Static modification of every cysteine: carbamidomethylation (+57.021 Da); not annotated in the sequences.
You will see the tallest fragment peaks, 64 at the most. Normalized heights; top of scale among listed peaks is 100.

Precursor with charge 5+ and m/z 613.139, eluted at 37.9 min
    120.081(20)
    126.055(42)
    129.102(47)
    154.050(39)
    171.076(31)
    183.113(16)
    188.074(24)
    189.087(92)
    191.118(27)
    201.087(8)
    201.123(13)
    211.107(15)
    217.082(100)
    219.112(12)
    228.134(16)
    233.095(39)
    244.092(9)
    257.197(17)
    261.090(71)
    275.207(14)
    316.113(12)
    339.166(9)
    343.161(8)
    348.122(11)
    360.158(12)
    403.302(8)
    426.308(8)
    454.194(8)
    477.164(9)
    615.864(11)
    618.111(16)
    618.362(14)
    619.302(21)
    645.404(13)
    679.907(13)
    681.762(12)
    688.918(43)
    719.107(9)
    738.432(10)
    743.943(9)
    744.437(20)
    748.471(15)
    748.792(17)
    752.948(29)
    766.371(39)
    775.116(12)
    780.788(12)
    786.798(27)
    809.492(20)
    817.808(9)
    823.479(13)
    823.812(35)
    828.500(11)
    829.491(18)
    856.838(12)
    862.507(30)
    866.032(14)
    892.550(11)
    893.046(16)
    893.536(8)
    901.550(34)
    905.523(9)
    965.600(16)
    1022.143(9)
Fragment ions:
m/z 275.207: y2+ +KK
m/z 403.302: y3+ +K
m/z 645.404: y11++
m/z 688.918: y12++ +S
m/z 752.948: y13++ +Q
m/z 809.492: y14++ +L
m/z 866.032: y15++ +L
m/z 901.550: y16++ +A
m/z 965.600: y17++ +K
m/z 1022.143: y18++ +L
m/z 681.762: y18+++
m/z 786.798: y21+++ +DAE
m/z 829.491: y22+++ +Q
m/z 862.507: y23+++ +V
m/z 905.523: y24+++ +E
m/z 217.082: b2+ +SE
m/z 348.122: b3+ +M
m/z 477.164: b4+ +E
m/z 129.102: y1-H2O+
m/z 257.197: y2-H2O+
m/z 679.907: y12-H2O++
m/z 743.943: y13-H2O++
m/z 744.437: y13-NH3++
m/z 892.550: y16-H2O++
m/z 893.046: y16-NH3++
m/z 189.087: a2+
m/z 201.087: int AE
m/z 228.134: int VQ
m/z 233.095: int EM-CO
m/z 244.092: int QD
m/z 261.090: int EM
m/z 316.113: int DAE
m/z 343.161: int VQD
m/z 360.158: int MEV
m/z 426.308: int LKAL
ID: SEMEVQDAELKALLQSSASRKTQKKKK - 99%
Mods: none
Calculated mass: 3060.6601 Da
Matched intensity: 61%
Backbone bonds with an ion: 15 of 26
Protein's organism: Homo sapiens
Order not shown by the fragments: S1-E2, D7-E9, S17-K24

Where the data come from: Sample species: Homo sapiens. The peptides come from proteins digested with trypsin. Fragmented by HCD.